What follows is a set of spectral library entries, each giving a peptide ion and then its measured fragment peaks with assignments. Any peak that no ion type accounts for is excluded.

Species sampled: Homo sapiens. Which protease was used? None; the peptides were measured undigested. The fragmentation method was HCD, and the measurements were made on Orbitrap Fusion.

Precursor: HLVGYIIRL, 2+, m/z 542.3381
86.097 40% (imm(L/I))
110.072 85% (imm(H))
132.103 8% (y1)
136.076 20% (imm(Y))
185.166 3% (internal-LV-28)
199.182 4% (internal-II-28)
213.161 3% (internal-LV)
221.094 3% (internal-GY)
223.157 55% (a2)
227.177 2% (internal-II)
251.152 52% (b2)
270.183 3% (internal-LVG)
271.178 7% (y2-17)
288.205 3% (y2)
320.163 10% (internal-VGY)
332.210 16% (b3-18)
334.179 5% (internal-GYI)
350.222 5% (b3)
384.263 3% (y3-17)
401.290 3% (y3)
433.248 4% (internal-LVGY)
514.374 3% (y4)
533.336 4% (p-18^2)
677.440 4% (y5)
683.392 2% (b6)
734.461 35% (y6)
833.531 100% (y7)
946.615 31% (y8)
Certainty: very high

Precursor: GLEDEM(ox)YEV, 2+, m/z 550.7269
84.045 28% (imm(E-18))
86.097 63% (imm(L/I))
102.056 52% (imm(E))
118.087 95% (y1)
136.077 53% (imm(Y))
143.119 83% (a2)
171.114 38% (b2)
227.069 6% (internal-ED-18)
229.121 37% (y2-18)
243.137 5% (internal-LE)
245.080 9% (internal-ED)
247.131 10% (y2)
259.077 8% (internal-EM(ox)-18)
265.121 7% (internal-YE-28)
277.088 11% (internal-EM(ox))
283.114 6% (internal-M(ox)Y-28)
293.117 17% (internal-YE)
300.159 9% (b3)
311.109 6% (internal-M(ox)Y)
392.117 15% (internal-DEM(ox))
410.197 13% (y3)
415.187 8% (b4)
440.154 10% (internal-EM(ox)Y)
518.731 5% (p-64^2)
521.161 7% (internal-EDEM(ox))
541.727 6% (p-18^2)
544.232 11% (b5)
557.235 11% (y4)
627.269 6% (b6-64)
673.258 8% (b6-18)
691.268 31% (b6)
790.334 6% (b7-64)
836.318 7% (b7-18)
854.333 41% (b7)
919.377 8% (b8-64)
930.350 12% (y7)
955.383 6% (a8)
965.365 10% (b8-18)
983.378 100% (b8)
Certainty: very high